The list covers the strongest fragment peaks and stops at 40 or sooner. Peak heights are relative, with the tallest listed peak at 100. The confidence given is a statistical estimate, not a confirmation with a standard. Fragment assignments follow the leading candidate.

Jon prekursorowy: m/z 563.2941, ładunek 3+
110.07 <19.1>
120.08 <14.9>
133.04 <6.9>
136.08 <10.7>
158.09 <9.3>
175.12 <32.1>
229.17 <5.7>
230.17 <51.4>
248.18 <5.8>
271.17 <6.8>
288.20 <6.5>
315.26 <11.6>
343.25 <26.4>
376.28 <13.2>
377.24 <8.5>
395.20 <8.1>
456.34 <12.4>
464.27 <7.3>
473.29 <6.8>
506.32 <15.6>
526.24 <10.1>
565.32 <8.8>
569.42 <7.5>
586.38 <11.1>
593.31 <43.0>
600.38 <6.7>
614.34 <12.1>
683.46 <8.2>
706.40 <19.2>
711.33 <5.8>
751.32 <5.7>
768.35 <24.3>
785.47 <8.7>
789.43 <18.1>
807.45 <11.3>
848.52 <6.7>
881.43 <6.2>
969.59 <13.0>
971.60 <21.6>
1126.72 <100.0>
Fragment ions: {"y1 +R": 175.12, "y3 +GY": 395.20, "y4 +M": 526.24, "y6 +NA": 711.33, "y7 +G": 768.35, "y8 +L": 881.43, "b1 +[TMT6plex]-F": 377.24, "b2 +S": 464.27, "b3 +E": 593.31, "b4 +L": 706.40, "b5 +T": 807.45, "y1-NH3": 158.09, "y7-NH3": 751.32, "b5-H2O": 789.43, "a3": 565.32, "immonium F": 120.08, "immonium Y": 136.08, "whole tag": 230.17}
Proposed sequence: [TMT6plex]-FSELTLGNAMGYR
Probability correct: 99%
PTMs: a TMT 6/10/11-plex tag on the N-terminus
Monoisotopic mass: 1686.8602 Da
Error: +0.1 ppm
Intensity explained: 47%
Backbone bonds with an ion: 10 of 12
Protein: Potassium-transporting ATPase alpha chain 1 (ATP4A, P20648)
Protein's organism: Homo sapiens

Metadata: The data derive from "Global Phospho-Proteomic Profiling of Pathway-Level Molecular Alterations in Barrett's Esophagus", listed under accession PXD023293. Species of origin: Homo sapiens. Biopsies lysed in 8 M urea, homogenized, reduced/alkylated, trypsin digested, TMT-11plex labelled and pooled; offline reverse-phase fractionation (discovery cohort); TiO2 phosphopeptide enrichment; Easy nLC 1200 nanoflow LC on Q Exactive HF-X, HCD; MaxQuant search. Experimental condition: material: esophageal biopsy; multiplexed: Barrett's esophagus, paired adjacent normal and non-Barrett's control biopsies. Protein digestion was performed with trypsin. The spectra were recorded on Q Exactive HF-X. Charge deconvolution was applied to those fragments whose charge was readable.